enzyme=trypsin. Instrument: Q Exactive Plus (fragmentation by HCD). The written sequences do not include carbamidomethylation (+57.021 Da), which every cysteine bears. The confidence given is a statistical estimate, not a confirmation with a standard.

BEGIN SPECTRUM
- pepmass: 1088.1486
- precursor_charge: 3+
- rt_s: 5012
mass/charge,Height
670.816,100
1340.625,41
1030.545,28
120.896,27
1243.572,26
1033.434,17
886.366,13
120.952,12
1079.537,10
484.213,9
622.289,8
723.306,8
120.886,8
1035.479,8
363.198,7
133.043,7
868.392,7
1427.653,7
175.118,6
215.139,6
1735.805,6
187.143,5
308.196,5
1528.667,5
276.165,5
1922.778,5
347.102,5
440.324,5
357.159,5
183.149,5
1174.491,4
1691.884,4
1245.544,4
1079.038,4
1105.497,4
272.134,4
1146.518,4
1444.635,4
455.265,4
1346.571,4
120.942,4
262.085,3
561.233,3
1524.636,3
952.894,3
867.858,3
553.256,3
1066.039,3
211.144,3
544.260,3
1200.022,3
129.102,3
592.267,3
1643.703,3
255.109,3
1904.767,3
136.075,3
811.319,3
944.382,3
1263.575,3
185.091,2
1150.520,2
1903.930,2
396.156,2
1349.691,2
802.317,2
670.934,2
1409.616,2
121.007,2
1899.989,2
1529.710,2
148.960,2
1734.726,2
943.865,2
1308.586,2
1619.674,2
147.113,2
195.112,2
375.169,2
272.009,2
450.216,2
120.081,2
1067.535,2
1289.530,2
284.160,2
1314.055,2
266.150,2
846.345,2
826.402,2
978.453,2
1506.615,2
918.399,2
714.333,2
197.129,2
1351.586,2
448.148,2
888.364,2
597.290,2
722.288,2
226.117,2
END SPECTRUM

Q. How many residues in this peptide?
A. Residue count: 28.

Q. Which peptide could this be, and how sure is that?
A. LTCADSNQFHATCLDTSPPIFYMNDTSR
How sure: firm

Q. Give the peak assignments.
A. y11++ 670.816, y11 1340.625, y10 1243.572, y8 1033.434, y7 886.366, y10++ 622.289, y6 723.306, y3 363.198, Imm-C(cam) 133.043, y12 1427.653, y1 175.118, b2 215.139, a2 187.143, internal-PPI 308.196, b17 1922.778, internal-CAD 347.102, b3-H2O 357.159, internal-PI-CO 183.149, b10 1174.491, b11 1245.544, y9 1146.518, y25++ 1444.635, internal-PPIF 455.265, b12 1346.571, internal-TC 262.085, b5 561.233, y26++ 1524.636, b17-H2O++ 952.894, b15++ 867.858, internal-PI 211.144, y5 592.267, b17-H2O 1904.767, Imm-Y 136.075, internal-SP 185.091, b15 1734.726, b14 1619.674, internal-PP 195.112, b3 375.169, Imm-F 120.081, b13 1506.615, y12++ 714.333, b2-H2O 197.129, y23++ 1351.586, internal-TCAD 448.148